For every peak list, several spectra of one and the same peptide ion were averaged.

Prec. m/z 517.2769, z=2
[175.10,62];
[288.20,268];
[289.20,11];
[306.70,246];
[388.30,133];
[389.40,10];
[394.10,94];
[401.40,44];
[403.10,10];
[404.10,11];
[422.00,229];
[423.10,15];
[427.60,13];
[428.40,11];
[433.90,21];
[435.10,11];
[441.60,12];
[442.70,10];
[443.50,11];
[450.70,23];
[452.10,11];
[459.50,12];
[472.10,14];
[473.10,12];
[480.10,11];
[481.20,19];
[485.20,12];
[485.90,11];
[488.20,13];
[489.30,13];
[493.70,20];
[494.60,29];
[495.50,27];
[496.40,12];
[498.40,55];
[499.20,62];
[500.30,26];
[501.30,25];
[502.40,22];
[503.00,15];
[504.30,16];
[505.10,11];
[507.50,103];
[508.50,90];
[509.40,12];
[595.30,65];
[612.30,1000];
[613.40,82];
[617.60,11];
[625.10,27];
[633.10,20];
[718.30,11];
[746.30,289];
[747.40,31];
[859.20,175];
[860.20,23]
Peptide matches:
* Q[Gln->pyro-Glu]FYPNLIR	0.99
Mods: cyclisation to pyroglutamate on Q1 | Calculated monoisotopic mass: 1032.5393 Da | Share of listed intensity explained: 72% | Cleavages seen: 5 of 7 | Taxon: Rattus norvegicus | Residues whose order the peaks leave open: Q1-F2, P4-N5
Interpreted peaks:
175.10  y1
288.20  y2
306.70  y5²⁺
388.30  y6²⁺
394.10  a3
401.40  y3
422.00  b3
423.10  b3 M+1
498.40  y4-NH3
595.30  y5-NH3
612.30  y5
613.40  y5 M+1
633.10  b5
746.30  b6
747.40  b6 M+1

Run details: Sample from Rattus norvegicus. Dissociation method: CID. Low-resolution MS/MS; allow 0.5 m/z on fragment masses.